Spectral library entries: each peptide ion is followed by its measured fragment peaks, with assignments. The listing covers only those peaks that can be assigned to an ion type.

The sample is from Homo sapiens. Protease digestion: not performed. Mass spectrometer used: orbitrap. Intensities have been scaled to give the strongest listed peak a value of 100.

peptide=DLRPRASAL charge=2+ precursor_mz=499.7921
<p m="70.066" h="8"/> immonium P
<p m="86.097" h="12"/> immonium L/I
<p m="132.102" h="5"/> y1
<p m="201.124" h="6"/> a2
<p m="203.140" h="2"/> y2
<p m="229.119" h="2"/> b2
<p m="385.221" h="2"/> b3
<p m="614.361" h="11"/> y6
<p m="692.383" h="1"/> b6-NH3
<p m="753.438" h="3"/> y7-NH3
<p m="770.464" h="10"/> y7
<p m="779.414" h="3"/> b7-NH3
<p m="850.454" h="2"/> b8-NH3
<p m="883.548" h="58"/> y8
<p m="998.574" h="100"/> prec
Certainty: 99%

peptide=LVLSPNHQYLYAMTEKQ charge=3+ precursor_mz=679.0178
<p m="147.077" h="8"/> y1
<p m="173.129" h="4"/> internal LS-CO
<p m="185.165" h="100"/> a2
<p m="201.124" h="5"/> internal LS
<p m="207.113" h="2"/> internal YA-CO
<p m="213.161" h="42"/> b2
<p m="231.098" h="3"/> internal TE
<p m="235.108" h="3"/> internal YA
<p m="258.146" h="6"/> y2-NH3
<p m="275.172" h="24"/> y2
<p m="326.245" h="2"/> b3
<p m="349.162" h="3"/> internal PNH
<p m="359.193" h="5"/> internal TEK
<p m="404.214" h="4"/> y3
<p m="505.262" h="13"/> y4
<p m="636.305" h="10"/> y5
<p m="640.290" h="5"/> internal PNHQY
<p m="707.339" h="16"/> y6
<p m="753.368" h="5"/> internal PNHQYL
<p m="870.406" h="12"/> y7
<p m="983.482" h="3"/> y8
<p m="1052.559" h="8"/> b9
<p m="1146.555" h="8"/> y9
<p m="1165.636" h="5"/> b10
<p m="1622.767" h="14"/> y13
<p m="1822.885" h="4"/> y15
Certainty: 99%

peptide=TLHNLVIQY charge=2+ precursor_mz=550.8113
<p m="84.044" h="15"/> immonium Q-NH3
<p m="86.097" h="100"/> immonium L/I
<p m="101.072" h="16"/> immonium Q
<p m="110.072" h="24"/> immonium H
<p m="136.076" h="64"/> immonium Y
<p m="182.082" h="53"/> y1
<p m="187.145" h="3"/> a2
<p m="242.151" h="7"/> internal IQ
<p m="292.129" h="15"/> y2-H2O
<p m="293.112" h="13"/> y2-NH3
<p m="449.215" h="5"/> b4-NH3
<p m="466.243" h="6"/> b4
<p m="579.326" h="20"/> b5
<p m="660.382" h="4"/> b6-H2O
<p m="678.392" h="31"/> b6
<p m="791.476" h="7"/> b7
Certainty: 99%

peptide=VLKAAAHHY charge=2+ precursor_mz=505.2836
<p m="72.082" h="24"/> immonium V
<p m="84.082" h="32"/> immonium K-NH3
<p m="86.097" h="44"/> immonium L/I
<p m="110.072" h="100"/> immonium H
<p m="136.076" h="12"/> immonium Y
<p m="185.165" h="48"/> a2
<p m="213.160" h="10"/> b2
<p m="242.186" h="8"/> internal LK
<p m="319.141" h="35"/> y2
<p m="351.178" h="8"/> internal AAAH
<p m="412.295" h="6"/> b4
<p m="456.196" h="8"/> y3
<p m="527.236" h="5"/> y4
<p m="598.272" h="17"/> y5
<p m="669.310" h="47"/> y6
<p m="691.424" h="10"/> b7
<p m="797.405" h="57"/> y7
<p m="1009.559" h="18"/> prec
Certainty: 99%

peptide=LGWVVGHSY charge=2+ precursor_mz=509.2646
<p m="72.082" h="18"/> immonium V
<p m="86.097" h="100"/> immonium L/I
<p m="110.072" h="18"/> immonium H
<p m="136.076" h="13"/> immonium Y
<p m="159.092" h="96"/> immonium W
<p m="171.113" h="10"/> b2
<p m="182.082" h="10"/> y1
<p m="195.088" h="17"/> internal GH
<p m="244.108" h="18"/> internal GW
<p m="282.120" h="7"/> internal GHS
<p m="294.156" h="14"/> internal VGH
<p m="343.177" h="6"/> internal GWV
<p m="357.193" h="20"/> b3
<p m="381.190" h="9"/> internal VGHS
<p m="388.162" h="7"/> y3-H2O
<p m="393.226" h="9"/> internal VVGH
<p m="406.173" h="16"/> y3
<p m="445.185" h="9"/> y4-H2O
<p m="463.194" h="21"/> y4
<p m="544.253" h="13"/> y5-H2O
<p m="562.263" h="35"/> y5
<p m="643.321" h="11"/> y6-H2O
<p m="661.331" h="27"/> y6
<p m="904.433" h="17"/> y8
Certainty: 99%